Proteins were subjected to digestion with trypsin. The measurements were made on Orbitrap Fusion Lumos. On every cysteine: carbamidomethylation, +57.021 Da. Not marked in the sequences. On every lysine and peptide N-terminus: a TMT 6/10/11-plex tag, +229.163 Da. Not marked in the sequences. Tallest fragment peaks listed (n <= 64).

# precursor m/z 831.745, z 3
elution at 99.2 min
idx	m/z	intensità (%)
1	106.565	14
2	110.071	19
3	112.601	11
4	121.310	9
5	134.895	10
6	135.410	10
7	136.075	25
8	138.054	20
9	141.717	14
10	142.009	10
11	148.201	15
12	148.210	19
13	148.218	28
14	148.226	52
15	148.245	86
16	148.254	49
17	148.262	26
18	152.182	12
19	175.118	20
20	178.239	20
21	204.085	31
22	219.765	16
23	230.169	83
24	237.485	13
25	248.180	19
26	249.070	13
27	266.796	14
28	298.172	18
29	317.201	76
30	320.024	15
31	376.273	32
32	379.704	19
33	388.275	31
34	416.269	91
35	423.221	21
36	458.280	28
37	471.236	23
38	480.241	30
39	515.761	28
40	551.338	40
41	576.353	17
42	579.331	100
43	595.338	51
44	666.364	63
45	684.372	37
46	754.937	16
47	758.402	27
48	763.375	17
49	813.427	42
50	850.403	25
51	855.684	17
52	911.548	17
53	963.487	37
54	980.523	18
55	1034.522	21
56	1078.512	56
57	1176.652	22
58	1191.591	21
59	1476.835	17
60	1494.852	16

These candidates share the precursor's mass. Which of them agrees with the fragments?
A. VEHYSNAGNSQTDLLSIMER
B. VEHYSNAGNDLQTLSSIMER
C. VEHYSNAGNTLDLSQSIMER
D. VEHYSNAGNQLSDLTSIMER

The answer is C.

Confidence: 99%
Fragment matches: {"110.07": "imm H", "136.08": "imm Y", "175.12": "y1", "230.17": "cleaved tag", "298.17": "b3(2+)", "379.70": "b4(2+)", "423.22": "b5(2+)", "458.28": "b2", "471.24": "b6-H2O(2+)", "480.24": "b6(2+)", "515.76": "b7(2+)", "595.34": "b3", "758.40": "b4", "763.38": "y6", "850.40": "y7", "963.49": "y8", "1078.51": "y9", "1191.59": "y10"}